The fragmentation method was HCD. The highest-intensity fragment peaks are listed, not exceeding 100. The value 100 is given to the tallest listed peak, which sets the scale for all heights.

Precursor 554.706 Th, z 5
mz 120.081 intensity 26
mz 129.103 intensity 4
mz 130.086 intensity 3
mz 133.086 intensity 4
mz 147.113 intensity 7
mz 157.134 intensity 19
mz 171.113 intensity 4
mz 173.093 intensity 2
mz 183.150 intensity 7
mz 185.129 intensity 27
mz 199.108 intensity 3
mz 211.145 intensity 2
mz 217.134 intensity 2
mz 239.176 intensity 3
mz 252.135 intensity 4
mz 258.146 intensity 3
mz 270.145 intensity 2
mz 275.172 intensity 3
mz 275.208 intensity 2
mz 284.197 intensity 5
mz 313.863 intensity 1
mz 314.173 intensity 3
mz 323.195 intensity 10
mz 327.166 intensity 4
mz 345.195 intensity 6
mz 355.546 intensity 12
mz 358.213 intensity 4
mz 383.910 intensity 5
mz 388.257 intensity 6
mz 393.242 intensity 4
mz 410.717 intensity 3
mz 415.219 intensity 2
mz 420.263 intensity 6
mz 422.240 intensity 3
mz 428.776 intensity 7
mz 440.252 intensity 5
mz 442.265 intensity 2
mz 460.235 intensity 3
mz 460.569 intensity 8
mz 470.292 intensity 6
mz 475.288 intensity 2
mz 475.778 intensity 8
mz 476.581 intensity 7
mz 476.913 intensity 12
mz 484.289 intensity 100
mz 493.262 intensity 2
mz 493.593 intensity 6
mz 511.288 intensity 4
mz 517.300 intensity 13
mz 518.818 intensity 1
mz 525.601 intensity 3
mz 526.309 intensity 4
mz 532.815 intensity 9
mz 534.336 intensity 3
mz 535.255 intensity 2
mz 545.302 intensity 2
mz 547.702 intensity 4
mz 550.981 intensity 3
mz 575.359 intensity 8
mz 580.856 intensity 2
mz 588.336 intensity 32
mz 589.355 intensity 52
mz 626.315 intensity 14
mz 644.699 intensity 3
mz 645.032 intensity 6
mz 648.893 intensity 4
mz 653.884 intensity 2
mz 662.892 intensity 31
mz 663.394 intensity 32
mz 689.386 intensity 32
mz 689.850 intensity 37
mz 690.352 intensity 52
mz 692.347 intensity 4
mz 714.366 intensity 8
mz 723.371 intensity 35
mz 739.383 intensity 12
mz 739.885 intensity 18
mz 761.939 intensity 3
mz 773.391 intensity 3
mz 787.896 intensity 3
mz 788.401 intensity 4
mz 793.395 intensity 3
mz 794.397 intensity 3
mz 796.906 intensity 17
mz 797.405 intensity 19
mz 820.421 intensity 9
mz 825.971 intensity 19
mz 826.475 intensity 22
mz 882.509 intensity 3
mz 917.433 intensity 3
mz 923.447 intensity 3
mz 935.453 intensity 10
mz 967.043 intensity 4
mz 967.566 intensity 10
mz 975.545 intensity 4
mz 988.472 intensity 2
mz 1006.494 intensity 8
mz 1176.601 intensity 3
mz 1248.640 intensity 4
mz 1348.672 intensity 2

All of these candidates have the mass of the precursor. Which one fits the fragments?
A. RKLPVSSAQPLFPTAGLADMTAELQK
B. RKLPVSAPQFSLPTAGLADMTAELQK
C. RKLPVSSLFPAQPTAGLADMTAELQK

A - RKLPVSSAQPLFPTAGLADMTAELQK. How many b and y ions does each candidate match? 30 for A, 21 for B and 21 for C.

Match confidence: 99%
What each peak is:
- y1, 147.113
- y2, 275.172
- y3, 388.257
- y4, 517.300
- y5, 588.336
- y6, 689.386
- y6++, 345.195
- y7, 820.421
- y7++, 410.717
- y8, 935.453
- y9, 1006.494
- y11, 1176.601
- y13, 1348.672
- y14++, 723.371
- y15++, 796.906
- b8++, 420.263
- b9, 967.566
- b9++, 484.289
- b9+++, 323.195
- b10++, 532.815
- b10+++, 355.546
- b11++, 589.355
- b11+++, 393.242
- b12++, 662.892
- b12+++, 442.265
- b14++, 761.939
- b16++, 825.971
- b16+++, 550.981
- b17++, 882.509
- b19++, 975.545
- y1-H2O, 129.103
- y1-NH3, 130.086
- y2-NH3, 258.146
- y8-H2O, 917.433
- y9-H2O, 988.472
- y14-H2O++, 714.366
- y15-H2O++, 787.896
- y15-NH3++, 788.401
- b9-H2O++, 475.288
- b9-NH3++, 475.778
- b12-H2O++, 653.884
- b19-NH3++, 967.043
- LA-CO internal, 157.134
- GL internal, 171.113
- TA internal, 173.093
- LP-CO internal, 183.150
- LA internal, 185.129
- PT internal, 199.108
- LP internal, 211.145
- PTA-H2O internal, 252.135
- PTA internal, 270.145
- AEL internal, 314.173
- PTAG internal, 327.166
- PLF internal, 358.213
- TAEL internal, 415.219
- PTAGL internal, 440.252
- PTAGLA internal, 511.288
- immonium F, 120.081
- b12++ isotope, 663.394
- y15++ isotope, 797.405
- b16++ isotope, 826.475